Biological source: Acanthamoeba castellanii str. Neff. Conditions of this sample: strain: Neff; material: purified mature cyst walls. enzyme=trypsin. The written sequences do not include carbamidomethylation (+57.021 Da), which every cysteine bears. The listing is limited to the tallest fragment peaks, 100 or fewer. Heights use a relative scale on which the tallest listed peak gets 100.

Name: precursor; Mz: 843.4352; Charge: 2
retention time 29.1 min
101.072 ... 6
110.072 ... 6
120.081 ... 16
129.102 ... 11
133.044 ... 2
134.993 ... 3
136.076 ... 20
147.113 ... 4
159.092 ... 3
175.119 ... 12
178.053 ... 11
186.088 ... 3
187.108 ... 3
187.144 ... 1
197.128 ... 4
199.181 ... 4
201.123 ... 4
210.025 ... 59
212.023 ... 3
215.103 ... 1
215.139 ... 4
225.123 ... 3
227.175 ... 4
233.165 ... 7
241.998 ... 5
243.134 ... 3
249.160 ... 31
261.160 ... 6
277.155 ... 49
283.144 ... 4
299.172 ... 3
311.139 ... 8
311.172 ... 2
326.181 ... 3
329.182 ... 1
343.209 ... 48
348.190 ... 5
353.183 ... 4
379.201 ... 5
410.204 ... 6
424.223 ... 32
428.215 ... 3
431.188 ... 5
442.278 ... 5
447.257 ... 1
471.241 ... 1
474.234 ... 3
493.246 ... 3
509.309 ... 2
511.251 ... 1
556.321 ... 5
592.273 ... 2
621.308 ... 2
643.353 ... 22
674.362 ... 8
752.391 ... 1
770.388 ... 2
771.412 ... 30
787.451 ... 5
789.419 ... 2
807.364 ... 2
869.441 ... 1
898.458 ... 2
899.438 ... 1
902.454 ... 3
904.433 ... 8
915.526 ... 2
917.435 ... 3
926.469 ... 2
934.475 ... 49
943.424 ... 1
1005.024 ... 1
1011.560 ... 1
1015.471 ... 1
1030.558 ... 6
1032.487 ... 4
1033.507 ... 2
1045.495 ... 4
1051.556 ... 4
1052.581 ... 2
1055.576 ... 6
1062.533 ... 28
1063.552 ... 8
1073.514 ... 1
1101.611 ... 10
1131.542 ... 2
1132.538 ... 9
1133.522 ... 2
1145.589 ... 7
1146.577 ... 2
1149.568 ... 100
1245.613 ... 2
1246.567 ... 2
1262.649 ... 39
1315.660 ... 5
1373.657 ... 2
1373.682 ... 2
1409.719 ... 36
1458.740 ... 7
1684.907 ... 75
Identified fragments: 101.072 is imm. Q, 120.081 is imm. F, 136.076 is imm. Y, 175.119 is y1, 197.128 is internal VP, 201.123 is internal LS, 233.165 is internal FL-CO, 249.160 is a2, 261.160 is internal FL, 277.155 is b2, 283.144 is internal YF-CO, 311.139 is internal YF, 311.172 is internal NVP, 326.181 is y3-NH3, 329.182 is internal LSQ, 343.209 is y3, 348.190 is internal FLS, 424.223 is b3, 442.278 is y4, 556.321 is y5, 643.353 is y6, 771.412 is y7, 934.475 is y8, 1062.533 is y9, 1132.538 is y10-NH3, 1149.568 is y10, 1245.613 is y11-NH3, 1262.649 is y11, 1409.719 is y12
Match: IYFLSQYQSNVPAR (99%)
Chemical formula: C78H116N20O22
Source protein: Coronin (ACA1_260020, L8GFZ9)
Protein positions: 301-314
Organism: Acanthamoeba castellanii
Observed mass: 1684.856 Da
Order not fixed by the main ion series: I1-Y2, P12-A13